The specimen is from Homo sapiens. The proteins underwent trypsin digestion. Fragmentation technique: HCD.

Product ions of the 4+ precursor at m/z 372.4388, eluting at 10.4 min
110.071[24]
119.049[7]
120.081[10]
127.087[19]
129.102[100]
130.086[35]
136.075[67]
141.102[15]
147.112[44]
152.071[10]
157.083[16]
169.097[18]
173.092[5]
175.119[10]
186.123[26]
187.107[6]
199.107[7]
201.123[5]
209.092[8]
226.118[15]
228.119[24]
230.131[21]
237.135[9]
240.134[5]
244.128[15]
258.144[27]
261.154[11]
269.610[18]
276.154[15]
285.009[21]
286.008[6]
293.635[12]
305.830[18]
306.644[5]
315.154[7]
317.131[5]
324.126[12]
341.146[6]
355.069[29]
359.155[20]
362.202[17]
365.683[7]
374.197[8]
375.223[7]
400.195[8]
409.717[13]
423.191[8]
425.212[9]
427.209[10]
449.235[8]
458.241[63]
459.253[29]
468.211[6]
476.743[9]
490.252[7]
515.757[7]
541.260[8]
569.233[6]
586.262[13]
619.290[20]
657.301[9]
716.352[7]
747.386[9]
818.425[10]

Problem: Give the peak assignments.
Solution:
y1+	147.11
y2+	276.15
y3+	375.22
y4+	490.25
y5+	619.29
y6+	747.39
y6++	374.20
y7+	818.43
y7++	409.72
y8++	458.24
y8+++	305.83
y9++	515.76
y11+++	425.21
y1-H2O+	129.10
y1-NH3+	130.09
y2-H2O+	258.14
y6-NH3++	365.68
y8-H2O++	449.24
a2+	186.12
internal DKD	359.16
internal PAKED	541.26

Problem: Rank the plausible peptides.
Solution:
1. NVDKDPAKEDVEK, 99%

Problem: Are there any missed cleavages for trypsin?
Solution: Number missed: 2, directly after K4 and K8.